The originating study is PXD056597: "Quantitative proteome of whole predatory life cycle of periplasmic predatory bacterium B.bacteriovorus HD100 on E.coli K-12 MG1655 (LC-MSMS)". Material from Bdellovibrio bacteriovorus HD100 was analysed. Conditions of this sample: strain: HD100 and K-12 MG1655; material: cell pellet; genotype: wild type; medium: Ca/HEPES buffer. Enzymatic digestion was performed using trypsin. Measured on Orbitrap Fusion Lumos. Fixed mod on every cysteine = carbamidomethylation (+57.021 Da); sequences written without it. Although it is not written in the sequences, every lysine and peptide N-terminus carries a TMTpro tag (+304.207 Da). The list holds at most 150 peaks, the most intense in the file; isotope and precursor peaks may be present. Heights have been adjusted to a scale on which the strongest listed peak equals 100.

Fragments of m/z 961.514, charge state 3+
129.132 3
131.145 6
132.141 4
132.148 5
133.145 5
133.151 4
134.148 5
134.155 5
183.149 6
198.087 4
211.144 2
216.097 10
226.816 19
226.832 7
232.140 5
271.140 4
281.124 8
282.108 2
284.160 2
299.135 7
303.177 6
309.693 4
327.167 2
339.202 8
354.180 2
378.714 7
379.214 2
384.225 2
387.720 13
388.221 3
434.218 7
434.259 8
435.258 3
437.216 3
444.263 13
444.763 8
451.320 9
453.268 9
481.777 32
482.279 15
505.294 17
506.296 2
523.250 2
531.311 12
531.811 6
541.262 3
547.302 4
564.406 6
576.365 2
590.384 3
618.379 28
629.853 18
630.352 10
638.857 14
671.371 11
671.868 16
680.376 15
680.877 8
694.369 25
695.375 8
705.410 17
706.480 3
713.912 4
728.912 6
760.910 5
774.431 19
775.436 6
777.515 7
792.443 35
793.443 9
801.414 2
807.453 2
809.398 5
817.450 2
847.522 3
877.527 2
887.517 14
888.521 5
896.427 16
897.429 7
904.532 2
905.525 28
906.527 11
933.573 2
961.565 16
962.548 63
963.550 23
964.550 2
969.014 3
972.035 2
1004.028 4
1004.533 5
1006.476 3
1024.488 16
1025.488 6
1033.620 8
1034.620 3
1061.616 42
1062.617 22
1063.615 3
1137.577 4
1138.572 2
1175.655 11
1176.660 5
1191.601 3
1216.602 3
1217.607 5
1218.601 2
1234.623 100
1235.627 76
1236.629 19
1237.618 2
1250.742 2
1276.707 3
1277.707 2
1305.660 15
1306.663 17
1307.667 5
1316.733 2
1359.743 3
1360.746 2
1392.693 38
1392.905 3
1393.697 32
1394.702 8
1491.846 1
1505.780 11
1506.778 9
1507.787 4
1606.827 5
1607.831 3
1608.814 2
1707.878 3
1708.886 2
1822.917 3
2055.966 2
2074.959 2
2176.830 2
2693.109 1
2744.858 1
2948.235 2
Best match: EAISSLGVNTTLSAPIQSDFLMAGR
How sure: 0.99
Modifications: only the fixed ones
Elemental formula: C119[13C]7H209N31[15N]2O41S
Intensity explained: 64%
Bonds covered: 22 of 24
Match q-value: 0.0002
Measured neutral mass: 2881.520 Da
Residues the ladder does not order: G7-V8, G24-R25
Identified fragments:
mz,ion
129.132,tag reporter
131.145,tag reporter
132.141,tag reporter
132.148,tag reporter
133.145,tag reporter
133.151,tag reporter
134.148,tag reporter
134.155,tag reporter
183.149,int. PI-28
198.087,int. NT-18
211.144,int. PI
216.097,int. NT
232.140,y2
271.140,int. GVN
303.177,y3
339.202,int. PIQ
384.225,int. LGVN
434.218,y4
434.259,b1
435.258,b1 iso1
505.294,b2
506.296,b2 iso1
541.262,int. PIQSD
547.302,y5
590.384,a3
618.379,b3
694.369,y6
695.375,y6 iso1
705.410,b4
774.431,b5-18
775.436,b5-18 iso1
792.443,b5
793.443,b5 iso1
809.398,y7
877.527,a6
887.517,b6-18
888.521,b6-18 iso1
896.427,y8
897.429,y8 iso1
905.525,b6
906.527,b6 iso1
1006.476,y9-18
1024.488,y9
1025.488,y9 iso1
1033.620,a8
1034.620,a8 iso1
1061.616,b8
1062.617,b8 iso1
1063.615,b8 iso2
1137.577,y10
1138.572,y10 iso1
1175.655,b9
1176.660,b9 iso1
1217.607,y11-17
1218.601,y11-17 iso1
1234.623,y11
1235.627,y11 iso1
1236.629,y11 iso2
1276.707,b10
1277.707,b10 iso1
1305.660,y12
1306.663,y12 iso1
1307.667,y12 iso2
1359.743,b11-18
1360.746,b11-18 iso1
1392.693,y13
1393.697,y13 iso1
1394.702,y13 iso2
1505.780,y14
1506.778,y14 iso1
1507.787,y14 iso2
1606.827,y15
1607.831,y15 iso1
1707.878,y16
1708.886,y16 iso1